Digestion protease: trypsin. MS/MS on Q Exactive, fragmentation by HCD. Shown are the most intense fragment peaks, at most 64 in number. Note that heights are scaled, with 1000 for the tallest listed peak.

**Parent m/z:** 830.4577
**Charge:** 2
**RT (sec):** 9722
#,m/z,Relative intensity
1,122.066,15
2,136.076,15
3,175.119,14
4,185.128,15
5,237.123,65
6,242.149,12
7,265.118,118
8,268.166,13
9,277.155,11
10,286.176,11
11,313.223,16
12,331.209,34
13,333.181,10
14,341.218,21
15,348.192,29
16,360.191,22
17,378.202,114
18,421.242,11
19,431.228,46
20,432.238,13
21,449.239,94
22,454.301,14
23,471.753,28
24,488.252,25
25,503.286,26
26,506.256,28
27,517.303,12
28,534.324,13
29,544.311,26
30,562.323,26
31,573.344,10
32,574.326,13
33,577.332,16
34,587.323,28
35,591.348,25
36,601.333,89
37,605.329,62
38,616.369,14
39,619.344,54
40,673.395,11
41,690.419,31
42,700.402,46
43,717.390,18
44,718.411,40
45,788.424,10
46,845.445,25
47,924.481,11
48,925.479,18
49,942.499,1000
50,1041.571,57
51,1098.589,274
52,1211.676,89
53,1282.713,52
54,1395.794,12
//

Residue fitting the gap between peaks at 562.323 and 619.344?
Taking the difference yields 57.021, in agreement with glycine (G), residue mass 57.021.

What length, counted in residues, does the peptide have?
Length: 17 residues.

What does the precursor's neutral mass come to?
1658.901 Da, where the mass equals 2 times (m/z − 1.00728).

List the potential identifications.
TYLALGVPGASVAEGVR
Est. probability: 99%

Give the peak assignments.
175.119  y1
331.209  y3
717.390  y7
788.424  y8
845.445  y9
942.499  y10
471.753  y10^2
1041.571  y11
1098.589  y12
1211.676  y13
1282.713  y14
1395.794  y15
265.118  b2
378.202  b3
449.239  b4
562.323  b5
619.344  b6
718.411  b7
924.481  y10-H2O
360.191  b3-H2O
431.228  b4-H2O
544.311  b5-H2O
601.333  b6-H2O
700.402  b7-H2O
237.123  a2
421.242  a4
534.324  a5
591.348  a6
690.419  a7
185.128  internal LA
242.149  internal ALG
277.155  internal YL
341.218  internal ALGV
348.192  internal YLA
136.076  Y immonium
432.238  b4-H2O iso1

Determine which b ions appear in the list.
b2, b3, b4, b5, b6 and b7.

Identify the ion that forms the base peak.
The peak at m/z 942.499 comes from y10, that is, the last 10 residues (PGASVAEGVR), charge 1+.

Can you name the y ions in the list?
y1, y3, y7, y8, y9, y10, y11, y12, y13, y14 and y15.